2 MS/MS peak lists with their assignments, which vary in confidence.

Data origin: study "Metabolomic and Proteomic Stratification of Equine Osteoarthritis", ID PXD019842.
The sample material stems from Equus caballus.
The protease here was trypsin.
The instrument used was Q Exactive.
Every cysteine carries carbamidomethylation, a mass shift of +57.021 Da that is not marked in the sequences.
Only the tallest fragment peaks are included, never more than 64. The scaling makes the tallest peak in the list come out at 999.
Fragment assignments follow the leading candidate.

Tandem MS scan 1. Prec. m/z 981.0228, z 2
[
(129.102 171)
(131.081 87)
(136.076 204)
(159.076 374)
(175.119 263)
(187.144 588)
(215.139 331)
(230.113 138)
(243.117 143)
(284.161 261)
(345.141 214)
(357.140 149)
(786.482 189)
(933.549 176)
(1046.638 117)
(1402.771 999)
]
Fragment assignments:
131.08	SA-CO internal
159.08	SA internal
175.12	y1
187.14	a2
215.14	b2
230.11	SAA internal
284.16	b3-H2O
345.14	SAAD internal
357.14	DPGS internal
786.48	y7
933.55	y8
1046.64	y9
1402.77	y13
Suggested sequence: TLSAADPGSDLFSVQALLR [probable, 90%]
Modifications: none; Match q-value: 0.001; Protein match: Spectrin alpha, erythrocytic 1 (SPTA1, F6ZK25); Residues: 1196-1214; Protein's organism: Equus caballus; Order not fixed by the main ion series: T1-L2, S3-D6, P7-D10, S13-L18

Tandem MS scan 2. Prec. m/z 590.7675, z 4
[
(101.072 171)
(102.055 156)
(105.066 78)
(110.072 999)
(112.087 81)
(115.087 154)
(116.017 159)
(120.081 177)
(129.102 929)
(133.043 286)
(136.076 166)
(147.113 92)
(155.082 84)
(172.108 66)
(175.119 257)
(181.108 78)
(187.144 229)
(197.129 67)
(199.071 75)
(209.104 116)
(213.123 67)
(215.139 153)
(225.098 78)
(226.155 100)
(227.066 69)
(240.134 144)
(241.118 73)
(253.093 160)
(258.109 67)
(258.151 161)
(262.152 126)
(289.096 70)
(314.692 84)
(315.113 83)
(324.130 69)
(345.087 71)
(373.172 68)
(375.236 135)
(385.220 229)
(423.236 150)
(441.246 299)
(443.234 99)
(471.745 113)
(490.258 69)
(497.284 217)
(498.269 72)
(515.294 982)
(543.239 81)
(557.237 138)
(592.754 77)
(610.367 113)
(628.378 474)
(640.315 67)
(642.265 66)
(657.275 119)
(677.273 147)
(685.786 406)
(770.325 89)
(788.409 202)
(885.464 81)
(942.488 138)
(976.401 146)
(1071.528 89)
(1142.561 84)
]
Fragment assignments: -
Suggested sequence: no confident match